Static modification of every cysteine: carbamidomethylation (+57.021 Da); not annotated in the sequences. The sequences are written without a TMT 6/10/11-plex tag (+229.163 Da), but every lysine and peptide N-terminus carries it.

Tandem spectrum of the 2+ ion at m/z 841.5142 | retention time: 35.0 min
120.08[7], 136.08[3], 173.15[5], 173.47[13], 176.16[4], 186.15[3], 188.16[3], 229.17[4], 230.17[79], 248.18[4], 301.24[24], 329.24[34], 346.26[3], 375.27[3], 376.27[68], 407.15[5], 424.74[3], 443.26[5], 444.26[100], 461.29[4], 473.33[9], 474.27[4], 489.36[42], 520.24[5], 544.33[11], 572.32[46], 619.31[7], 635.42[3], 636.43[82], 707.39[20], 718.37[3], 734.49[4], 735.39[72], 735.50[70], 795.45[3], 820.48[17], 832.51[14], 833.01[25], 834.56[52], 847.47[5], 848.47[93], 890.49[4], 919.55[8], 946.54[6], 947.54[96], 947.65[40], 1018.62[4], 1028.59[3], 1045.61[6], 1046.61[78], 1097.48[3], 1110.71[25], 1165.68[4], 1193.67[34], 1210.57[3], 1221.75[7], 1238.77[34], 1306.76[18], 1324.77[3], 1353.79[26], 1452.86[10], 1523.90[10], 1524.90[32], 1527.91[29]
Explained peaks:
y(1) 376.27
y(2) 489.36
y(3) 636.43
y(4) 735.50
y(5) 834.56
y(6) 947.65
y(7) 1110.71
y(8) 1238.77
y(9) 1353.79
b(1) 329.24
b(2) 444.26
b(3) 572.32
b(4) 735.39
b(5) 848.47
b(6) 947.54
b(7) 1046.61
b(8) 1193.67
b(9) 1306.76
y(8)-NH3 1221.75
b(7)-H2O 1028.59
a(1) 301.24
a(3) 544.33
a(4) 707.39
a(5) 820.48
a(6) 919.55
a(7) 1018.62
a(8) 1165.68
parent-H2O 2+ 832.51
parent-NH3 2+ 833.01
int DQY 407.15
int DQYL 520.24
immonium F 120.08
immonium Y 136.08
tag ion 230.17
Best match: VDQYLVVFLK
Reliability: near certain, 99%
Next best: none found
PTMs: only the fixed ones
Chemical formula: C76[13C]8H134N14[15N]2O19
Theoretical neutral mass: 1681.0220 Da
Backbone bonds with an ion: 9 of 9
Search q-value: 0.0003
Protein: Autophagy-related protein 3 (CTHT_0011910, G0S107)
Position in protein: 313-322
Precursor neutral mass: 1681.014 Da
Residues the ladder does not order: none

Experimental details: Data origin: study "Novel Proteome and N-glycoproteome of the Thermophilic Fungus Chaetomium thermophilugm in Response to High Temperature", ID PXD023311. Species: Thermochaetoides thermophila. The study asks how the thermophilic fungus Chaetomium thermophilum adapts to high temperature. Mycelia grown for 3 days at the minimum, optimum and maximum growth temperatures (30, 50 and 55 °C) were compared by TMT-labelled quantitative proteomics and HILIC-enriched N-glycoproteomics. Digested with trypsin. Recorded with HCD fragmentation (instrument: Q Exactive Plus).